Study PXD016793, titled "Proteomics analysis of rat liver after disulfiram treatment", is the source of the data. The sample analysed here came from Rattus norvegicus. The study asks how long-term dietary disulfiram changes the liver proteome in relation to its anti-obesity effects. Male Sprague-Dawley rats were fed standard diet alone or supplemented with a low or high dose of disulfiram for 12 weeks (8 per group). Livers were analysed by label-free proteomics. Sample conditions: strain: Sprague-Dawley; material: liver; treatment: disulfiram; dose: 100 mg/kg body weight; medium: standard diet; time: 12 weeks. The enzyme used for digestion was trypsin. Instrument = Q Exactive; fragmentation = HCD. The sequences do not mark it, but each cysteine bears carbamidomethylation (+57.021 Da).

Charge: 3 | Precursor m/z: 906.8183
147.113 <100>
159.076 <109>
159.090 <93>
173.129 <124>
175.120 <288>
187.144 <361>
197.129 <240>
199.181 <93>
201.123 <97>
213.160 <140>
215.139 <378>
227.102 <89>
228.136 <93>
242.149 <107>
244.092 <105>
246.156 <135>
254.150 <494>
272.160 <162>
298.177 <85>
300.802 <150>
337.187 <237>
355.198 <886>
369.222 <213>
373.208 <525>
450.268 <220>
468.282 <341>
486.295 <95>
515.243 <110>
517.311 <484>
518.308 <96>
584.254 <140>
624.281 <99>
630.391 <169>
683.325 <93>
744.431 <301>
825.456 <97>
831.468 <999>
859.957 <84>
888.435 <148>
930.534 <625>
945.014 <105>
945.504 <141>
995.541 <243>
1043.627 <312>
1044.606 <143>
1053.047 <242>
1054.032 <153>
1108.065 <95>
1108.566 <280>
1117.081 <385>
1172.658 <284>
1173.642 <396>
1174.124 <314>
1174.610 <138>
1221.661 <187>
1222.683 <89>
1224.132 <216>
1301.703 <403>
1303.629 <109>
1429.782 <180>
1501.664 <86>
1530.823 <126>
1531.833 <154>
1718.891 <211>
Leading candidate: GTITIQDTGIGMTKEELVSNLGTIAR
Confidence: 99%
Could also be: nothing close
Molecular formula: C115H200N32O41S | Precursor mass error: +2.3 ppm | Backbone bonds with an ion: 20 of 25 | Source protein: Heat shock protein 75 kDa, mitochondrial (Trap1, Q5XHZ0) | Measured neutral mass: 2717.433 Da | Order not fixed by the main ion series: G1-T2, G9-I10, G11-M12, G22-I24
What each peak is:
147.113 <100> n/a
159.076 <109> b2
159.090 <93> n/a
173.129 <124> n/a
175.120 <288> y1
187.144 <361> internal TI-CO
197.129 <240> internal TI-H2O
199.181 <93> n/a
201.123 <97> n/a
213.160 <140> internal LV
215.139 <378> internal TI
227.102 <89> n/a
228.136 <93> internal NL
242.149 <107> internal IQ
244.092 <105> internal QD
246.156 <135> y2
254.150 <494> b3-H2O
272.160 <162> b3
298.177 <85> n/a
300.802 <150> n/a
337.187 <237> n/a
355.198 <886> b4-H2O
369.222 <213> n/a
373.208 <525> b4
450.268 <220> n/a
468.282 <341> b5-H2O
486.295 <95> b5
515.243 <110> n/a
517.311 <484> y5
518.308 <96> n/a
584.254 <140> n/a
624.281 <99> n/a
630.391 <169> y6
683.325 <93> n/a
744.431 <301> y7
825.456 <97> n/a
831.468 <999> y8
859.957 <84> y16++
888.435 <148> n/a
930.534 <625> y9
945.014 <105> y18++
945.504 <141> n/a
995.541 <243> y19++
1043.627 <312> y10
1044.606 <143> n/a
1053.047 <242> y20++
1054.032 <153> n/a
1108.065 <95> y21-H2O++
1108.566 <280> y21-NH3++
1117.081 <385> y21++
1172.658 <284> y11
1173.642 <396> y22++
1174.124 <314> n/a
1174.610 <138> n/a
1221.661 <187> n/a
1222.683 <89> n/a
1224.132 <216> y23++
1301.703 <403> y12
1303.629 <109> n/a
1429.782 <180> y13
1501.664 <86> n/a
1530.823 <126> y14
1531.833 <154> y14 isotope
1718.891 <211> y16